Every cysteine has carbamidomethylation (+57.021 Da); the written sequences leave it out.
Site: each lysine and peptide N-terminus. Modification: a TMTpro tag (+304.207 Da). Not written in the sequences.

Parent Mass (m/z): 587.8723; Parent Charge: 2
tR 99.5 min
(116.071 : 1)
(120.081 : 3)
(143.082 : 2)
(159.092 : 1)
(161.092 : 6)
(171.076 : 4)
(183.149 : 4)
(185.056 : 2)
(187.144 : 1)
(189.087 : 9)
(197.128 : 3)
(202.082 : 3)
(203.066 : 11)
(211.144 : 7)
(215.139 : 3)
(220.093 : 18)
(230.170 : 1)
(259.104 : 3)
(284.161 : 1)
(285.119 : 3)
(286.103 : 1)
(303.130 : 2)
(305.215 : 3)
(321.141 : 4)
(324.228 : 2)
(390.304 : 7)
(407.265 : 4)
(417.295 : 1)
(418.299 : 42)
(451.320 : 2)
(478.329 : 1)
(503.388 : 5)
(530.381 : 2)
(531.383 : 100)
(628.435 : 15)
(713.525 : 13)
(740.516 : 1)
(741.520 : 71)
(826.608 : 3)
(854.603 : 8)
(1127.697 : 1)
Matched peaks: 161.092 internal TS-CO | 171.076 internal TS-H2O | 183.149 internal IP-CO | 187.144 internal IT-CO | 189.087 internal TS | 197.128 internal IT-H2O | 202.082 y2-H2O | 203.066 y2-NH3 | 211.144 internal IP | 215.139 internal IT | 220.093 y2 | 303.130 y3-H2O | 305.215 cleaved tag | 321.141 y3 | 324.228 internal IPL | 390.304 a1 | 418.299 b1 | 503.388 a2 | 531.383 b2 | 628.435 b3 | 713.525 a4 | 741.520 b4 | 826.608 a5 | 854.603 b5
Match: LIPLITSN
Certainty: firm, 99%
Chemical formula: C48[13C]7H96N10[15N]2O15
Precursor error: +0.6 ppm
Intensity explained: 92%
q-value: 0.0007
Protein: CLIP-associating protein 2 (Clasp2, Q99JD4)
Organism: Rattus norvegicus
Measured neutral mass: 1173.730 Da
Termini: one end was not made by the enzyme
Order not fixed by the main ion series: S7-N8

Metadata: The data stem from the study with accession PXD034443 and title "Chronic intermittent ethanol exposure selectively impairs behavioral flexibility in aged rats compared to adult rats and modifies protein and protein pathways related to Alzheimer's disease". Material from Rattus norvegicus was analysed. The sample: material: hippocampus; time: young adult (8 weeks old at start); tmt mix: ethanol gavage and water gavage rats; fraction: 20. Proteins were subjected to digestion with trypsin. MS used: Q Exactive HF.